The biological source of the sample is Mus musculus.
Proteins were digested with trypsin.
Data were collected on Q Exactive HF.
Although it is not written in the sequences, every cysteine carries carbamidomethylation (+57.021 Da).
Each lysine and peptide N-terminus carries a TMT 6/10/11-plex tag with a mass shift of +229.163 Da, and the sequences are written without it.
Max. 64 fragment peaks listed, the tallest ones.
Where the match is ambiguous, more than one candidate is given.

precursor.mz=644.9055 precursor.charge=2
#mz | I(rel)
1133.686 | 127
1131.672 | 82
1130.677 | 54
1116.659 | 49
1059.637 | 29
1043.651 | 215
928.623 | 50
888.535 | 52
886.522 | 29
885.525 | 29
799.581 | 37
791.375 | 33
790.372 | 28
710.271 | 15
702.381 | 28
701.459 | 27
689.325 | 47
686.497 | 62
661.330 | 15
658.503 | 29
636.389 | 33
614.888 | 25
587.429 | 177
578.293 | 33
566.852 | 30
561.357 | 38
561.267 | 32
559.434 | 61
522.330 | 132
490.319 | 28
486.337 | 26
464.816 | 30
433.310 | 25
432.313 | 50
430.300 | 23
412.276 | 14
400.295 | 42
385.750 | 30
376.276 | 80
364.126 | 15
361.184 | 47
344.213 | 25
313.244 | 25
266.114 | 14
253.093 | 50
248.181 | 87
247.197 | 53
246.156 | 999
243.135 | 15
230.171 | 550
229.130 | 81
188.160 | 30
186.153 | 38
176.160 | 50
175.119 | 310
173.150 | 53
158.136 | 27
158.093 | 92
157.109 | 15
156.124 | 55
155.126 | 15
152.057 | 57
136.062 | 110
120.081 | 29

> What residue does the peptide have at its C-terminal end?
Arginine, written R.

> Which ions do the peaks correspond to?
y1-H2O 157.109 | y1-NH3 158.093 | y1 175.119 | y2-NH3 229.130 | cleaved tag 230.171 | internal LE 243.135 | y2 246.156 | y3 361.184 | b4(2+) 464.816 | b5(2+) 522.330 | a1 559.434 | b1 587.429 | precursor-NH3(2+) 636.389 | a2 658.503 | b2 686.497 | y6 702.381 | b3 799.581 | b4 928.623 | b5 1043.651

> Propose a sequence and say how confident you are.
KVLEDAR
Conf.: secure, 99%